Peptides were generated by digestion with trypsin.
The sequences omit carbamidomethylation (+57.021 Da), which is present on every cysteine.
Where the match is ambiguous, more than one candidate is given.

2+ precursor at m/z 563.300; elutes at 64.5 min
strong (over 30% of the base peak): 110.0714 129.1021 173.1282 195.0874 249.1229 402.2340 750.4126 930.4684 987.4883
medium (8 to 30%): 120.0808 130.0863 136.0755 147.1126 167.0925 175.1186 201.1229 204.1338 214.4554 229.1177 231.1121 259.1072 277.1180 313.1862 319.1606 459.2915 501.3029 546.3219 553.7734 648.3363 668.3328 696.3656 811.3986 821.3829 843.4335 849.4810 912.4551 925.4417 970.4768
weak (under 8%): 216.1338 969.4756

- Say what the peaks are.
  147.1126: y1, 459.2915: y4, 546.3219: y5, 750.4126: y7, 849.4810: y8, 277.1180: b2, 129.1021: y1-H2O, 130.0863: y1-NH3, 259.1072: b2-H2O, 249.1229: a2, 313.1862: int PSK, 120.0808: immonium F

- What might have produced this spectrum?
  {"EFVGFSPSKK": "confident"}

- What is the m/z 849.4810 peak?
  Ion: y8. m/z: 849.4810. Corresponds to the last 8 residues (VGFSPSKK), charge 1+.

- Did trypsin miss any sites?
  Cleavage did not occur after K9; the total is 1.

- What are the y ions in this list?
  y1, y4, y5, y7 and y8.